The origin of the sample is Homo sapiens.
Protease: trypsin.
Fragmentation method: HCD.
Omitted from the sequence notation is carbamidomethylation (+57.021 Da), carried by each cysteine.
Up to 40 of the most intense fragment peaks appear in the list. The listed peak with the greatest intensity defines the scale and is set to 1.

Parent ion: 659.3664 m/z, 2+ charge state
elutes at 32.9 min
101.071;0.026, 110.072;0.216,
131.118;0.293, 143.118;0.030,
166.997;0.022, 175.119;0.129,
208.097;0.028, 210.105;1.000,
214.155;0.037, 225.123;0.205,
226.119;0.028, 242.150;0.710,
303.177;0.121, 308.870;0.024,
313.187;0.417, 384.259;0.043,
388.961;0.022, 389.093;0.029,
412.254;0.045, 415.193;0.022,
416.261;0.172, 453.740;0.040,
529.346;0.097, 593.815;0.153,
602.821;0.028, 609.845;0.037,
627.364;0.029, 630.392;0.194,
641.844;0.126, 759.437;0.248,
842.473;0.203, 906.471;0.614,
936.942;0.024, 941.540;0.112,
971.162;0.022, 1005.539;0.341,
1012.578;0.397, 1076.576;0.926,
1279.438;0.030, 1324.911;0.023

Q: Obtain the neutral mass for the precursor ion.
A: The neutral mass is 1316.718 Da, from (m/z − 1.00728) × 2.

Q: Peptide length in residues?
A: 11 residues long.

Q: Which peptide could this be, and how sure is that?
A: {"LQAVM(ox)ETLLQR": "confident"}

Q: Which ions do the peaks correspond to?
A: {"immonium Q": 101.071, "y1": 175.119, "a2": 214.155, "b2-NH3": 225.123, "b2": 242.150, "y2": 303.177, "b3": 313.187, "a4": 384.259, "b4": 412.254, "y3": 416.261, "y7++": 453.740, "y4": 529.346, "y10-H2O++": 593.815, "y10++": 602.821, "parent-CH4SO++": 627.364, "y5": 630.392, "y6": 759.437, "y7-CH4SO": 842.473, "y7": 906.471, "y8-CH4SO": 941.540, "y8": 1005.539, "y9-CH4SO": 1012.578, "y9": 1076.576}